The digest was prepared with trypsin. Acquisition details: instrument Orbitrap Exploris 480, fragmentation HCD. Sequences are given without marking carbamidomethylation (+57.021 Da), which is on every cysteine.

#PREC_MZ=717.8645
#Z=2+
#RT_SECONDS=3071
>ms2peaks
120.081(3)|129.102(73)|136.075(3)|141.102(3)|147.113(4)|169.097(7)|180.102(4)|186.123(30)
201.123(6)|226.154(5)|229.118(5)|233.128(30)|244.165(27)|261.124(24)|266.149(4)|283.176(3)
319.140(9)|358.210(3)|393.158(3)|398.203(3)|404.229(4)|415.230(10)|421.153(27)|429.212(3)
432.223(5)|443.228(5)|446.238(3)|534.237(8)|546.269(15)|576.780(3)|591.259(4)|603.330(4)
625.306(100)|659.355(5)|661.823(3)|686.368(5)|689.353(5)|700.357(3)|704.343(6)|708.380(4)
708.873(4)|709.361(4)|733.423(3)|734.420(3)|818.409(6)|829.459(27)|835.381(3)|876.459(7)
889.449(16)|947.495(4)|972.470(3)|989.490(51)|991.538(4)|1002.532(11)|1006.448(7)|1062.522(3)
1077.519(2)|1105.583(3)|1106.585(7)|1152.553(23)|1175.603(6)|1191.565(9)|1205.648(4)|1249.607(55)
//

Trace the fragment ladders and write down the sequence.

From precursor m/z 717.8645 and charge 2+, the neutral mass comes to 1433.714 Da.

The y ladder begins at 19.018 (water plus a proton) and is read from the C-terminus:
y1 147.113: +128.095 = K
y2 244.165: +97.052 = P
y3 358.210: +114.045 = N
y4 415.230: +57.020 = G
y5 546.269: +131.039 = M
y6 659.355: +113.086 = L/I
y8 829.459: +170.104 = perhaps A + V, or G + L/I (order unknown)
y9 989.490: +160.031 = C(+57.02)
y10 1152.553: +163.063 = Y
y11 1249.607: +97.054 = P
Difference between MH+ and the last y ion: 185.11 = perhaps G + K (order unknown)

With a proton (1.007) as the starting point, the b ladder from the N-terminus reads:
b2 186.123: +185.116 = perhaps G + K (order unknown)
b3 283.176: +97.053 = P
b4 446.238: +163.062 = Y
b? 1077.519: +631.281 = a gap that this step does not resolve
b? 1191.565: +114.046 = N
Delta mass, final b ion to full peptide (MH+ minus water): 225.15 = perhaps K + P (order unknown)

Result: [gap 185.116]PYC[gap 170.104]LMGNPK, incomplete where a mass is shown. L = Leu or Ile.

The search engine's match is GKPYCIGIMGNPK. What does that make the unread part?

185.116 = GK (calculated 185.116)
170.104 = IG (calculated 170.106)
Whole peptide: calculated 1433.716 Da, measured 1433.714.

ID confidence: confident, 99%
Peak identities: 129.102 -> y1-H2O | 136.075 -> Y immonium | 147.113 -> y1 | 169.097 -> b2-NH3 | 186.123 -> b2 | 226.154 -> y2-H2O | 233.128 -> int PY-CO | 244.165 -> y2 | 261.124 -> int PY | 266.149 -> b3-NH3 | 283.176 -> b3 | 358.210 -> y3 | 398.203 -> y4-NH3 | 415.230 -> y4 | 421.153 -> int PYC | 429.212 -> b4-NH3 | 446.238 -> b4 | 534.237 -> int PYCI | 546.269 -> y5 | 576.780 -> y10^2 | 591.259 -> int PYCIG | 625.306 -> y11^2 | 659.355 -> y6 | 689.353 -> y12^2 | 704.343 -> int PYCIGI | 829.459 -> y8 | 972.470 -> y9-NH3 | 989.490 -> y9 | 1077.519 -> b10 | 1152.553 -> y10 | 1191.565 -> b11 | 1249.607 -> y11